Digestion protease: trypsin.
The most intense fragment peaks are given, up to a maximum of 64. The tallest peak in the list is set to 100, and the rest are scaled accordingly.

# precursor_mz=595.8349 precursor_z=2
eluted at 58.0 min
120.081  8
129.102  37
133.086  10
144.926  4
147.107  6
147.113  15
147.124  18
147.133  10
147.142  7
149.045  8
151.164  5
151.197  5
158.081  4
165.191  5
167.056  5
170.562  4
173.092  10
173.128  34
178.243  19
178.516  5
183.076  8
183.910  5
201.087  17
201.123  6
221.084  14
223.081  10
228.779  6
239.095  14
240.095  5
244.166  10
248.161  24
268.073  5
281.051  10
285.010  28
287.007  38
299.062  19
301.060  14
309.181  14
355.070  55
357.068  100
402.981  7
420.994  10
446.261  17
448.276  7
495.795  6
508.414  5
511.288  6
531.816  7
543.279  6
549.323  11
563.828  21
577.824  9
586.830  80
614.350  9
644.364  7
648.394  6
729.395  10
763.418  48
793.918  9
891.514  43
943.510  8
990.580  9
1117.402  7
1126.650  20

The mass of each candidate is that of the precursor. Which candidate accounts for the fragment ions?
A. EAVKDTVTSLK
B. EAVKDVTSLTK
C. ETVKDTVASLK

Result: B, EAVKDVTSLTK. Matched b and y ions by option: 10 for A, 13 for B and 1 for C.

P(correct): 99%
Annotation: 129.10 (y1-H2O); 147.11 (y1); 173.09 (a2); 183.08 (b2-H2O); 201.09 (b2); 248.16 (y2); 446.26 (y8(2+)); 448.28 (y4); 495.80 (y9(2+)); 543.28 (b5); 549.32 (y5); 586.83 (parent-H2O(2+)); 648.39 (y6); 763.42 (y7); 891.51 (y8); 943.51 (b9); 990.58 (y9)